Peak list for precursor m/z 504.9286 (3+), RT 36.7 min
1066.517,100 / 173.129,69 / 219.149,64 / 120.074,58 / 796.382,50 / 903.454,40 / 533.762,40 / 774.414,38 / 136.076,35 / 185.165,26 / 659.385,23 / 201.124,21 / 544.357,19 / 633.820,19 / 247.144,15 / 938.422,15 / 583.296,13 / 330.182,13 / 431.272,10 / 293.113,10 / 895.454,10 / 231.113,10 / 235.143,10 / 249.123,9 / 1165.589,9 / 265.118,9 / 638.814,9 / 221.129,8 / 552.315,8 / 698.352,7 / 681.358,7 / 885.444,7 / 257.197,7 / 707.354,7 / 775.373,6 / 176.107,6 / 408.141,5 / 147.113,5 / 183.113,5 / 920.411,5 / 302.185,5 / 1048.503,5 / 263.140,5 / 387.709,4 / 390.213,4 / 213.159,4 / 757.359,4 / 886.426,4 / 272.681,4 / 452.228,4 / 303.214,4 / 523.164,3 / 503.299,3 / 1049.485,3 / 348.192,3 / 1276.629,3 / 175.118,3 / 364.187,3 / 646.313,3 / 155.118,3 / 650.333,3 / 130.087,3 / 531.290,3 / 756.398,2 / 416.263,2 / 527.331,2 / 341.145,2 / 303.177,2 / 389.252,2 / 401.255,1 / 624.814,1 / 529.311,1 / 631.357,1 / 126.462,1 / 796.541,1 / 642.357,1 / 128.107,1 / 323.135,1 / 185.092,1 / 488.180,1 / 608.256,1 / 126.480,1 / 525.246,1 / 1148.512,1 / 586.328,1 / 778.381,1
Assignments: y1 +K = 147.113 | y2 +R = 303.214 | y3 +Q = 431.272 | y4 +L = 544.357 | y4++ = 272.681 | y5 +D = 659.385 | y6 +D = 774.414 | y6++ = 387.709 | y7 +E = 903.454 | y7++ = 452.228 | y8 +Y = 1066.517 | y8++ = 533.762 | y9 +V = 1165.589 | y9++ = 583.296 | y10++ +T = 633.820 | y11++ +F = 707.354 | b2 +VF = 247.144 | b3 +T = 348.192 | y1-NH3 = 130.087 | y4-NH3 = 527.331 | y5-NH3 = 642.357 | y6-H2O = 756.398 | y7-H2O = 885.444 | y7-NH3 = 886.426 | y8-H2O = 1048.503 | y8-NH3 = 1049.485 | y8-NH3++ = 525.246 | y10-H2O++ = 624.814 | y11-H2O++ = 698.352 | b3-H2O = 330.182 | a2 = 219.149 | int TV-CO = 173.129 | int TV-H2O = 183.113 | int TV = 201.124 | int FT-CO = 221.129 | int FT-H2O = 231.113 | int VY-CO = 235.143 | int FT = 249.123 | int VY = 263.140 | int YE-CO = 265.118 | int YE = 293.113 | int TVY = 364.187 | int YED = 408.141 | int YEDD = 523.164 | Imm-Y = 136.076
Candidate: VFTVYEDDLQRK (confidence 99%)
Elemental formula: C68H105N17O22
Calculated monoisotopic mass: 1511.7620 Da
Error: +1.3 ppm
Explained intensity: 72%
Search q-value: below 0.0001
Organism: Sordaria macrospora

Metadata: The sample comes from Sordaria macrospora. Experimental condition: strain: R19027 (wild type); genotype: wild type; genome: PRJNA391581; material: mycelium; time: 7 days; medium: BMM liquid medium; method: trypsin digestion, pH 8. Enzymatic digestion was performed using trypsin.